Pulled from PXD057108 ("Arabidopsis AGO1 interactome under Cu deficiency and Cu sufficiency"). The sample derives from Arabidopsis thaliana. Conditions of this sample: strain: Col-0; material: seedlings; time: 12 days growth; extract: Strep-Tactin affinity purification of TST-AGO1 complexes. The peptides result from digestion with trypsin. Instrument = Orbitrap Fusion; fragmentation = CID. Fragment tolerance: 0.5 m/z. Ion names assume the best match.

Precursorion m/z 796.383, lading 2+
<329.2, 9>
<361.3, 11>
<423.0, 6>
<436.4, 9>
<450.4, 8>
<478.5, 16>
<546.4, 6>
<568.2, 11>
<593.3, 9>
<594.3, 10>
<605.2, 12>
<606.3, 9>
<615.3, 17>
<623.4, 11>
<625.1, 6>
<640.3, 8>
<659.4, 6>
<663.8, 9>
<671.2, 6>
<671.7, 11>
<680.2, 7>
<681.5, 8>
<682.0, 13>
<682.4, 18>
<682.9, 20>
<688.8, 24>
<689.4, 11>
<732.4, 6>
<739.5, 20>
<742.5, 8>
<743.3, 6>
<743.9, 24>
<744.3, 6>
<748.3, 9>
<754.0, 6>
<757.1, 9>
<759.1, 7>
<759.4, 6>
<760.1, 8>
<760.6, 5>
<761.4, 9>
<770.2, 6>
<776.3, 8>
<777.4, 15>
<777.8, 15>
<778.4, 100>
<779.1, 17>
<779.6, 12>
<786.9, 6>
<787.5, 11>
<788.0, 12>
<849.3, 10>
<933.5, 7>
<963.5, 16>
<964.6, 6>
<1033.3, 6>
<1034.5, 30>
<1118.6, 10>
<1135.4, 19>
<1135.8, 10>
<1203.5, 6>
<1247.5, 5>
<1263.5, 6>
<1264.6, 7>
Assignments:
b3	329.2
y10^2	568.2
y5	605.2
y12^2	688.8
parent-H2O^2	787.5
y7	849.3
y8	963.5
y8 13C	964.6
y9	1034.5
y10	1135.4
b11	1203.5
y11	1263.5
Possible peptides:
#1 SQLQTANEDTDNKK: 99%
Formula: C63H106N20O28; Theoretical neutral mass: 1590.7485 Da; Share of listed intensity explained: 21%; Bonds covered: 8 of 13; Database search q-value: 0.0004; Stretches of unproven order: S1-Q2, E8-D9, T10-D11, N12-K14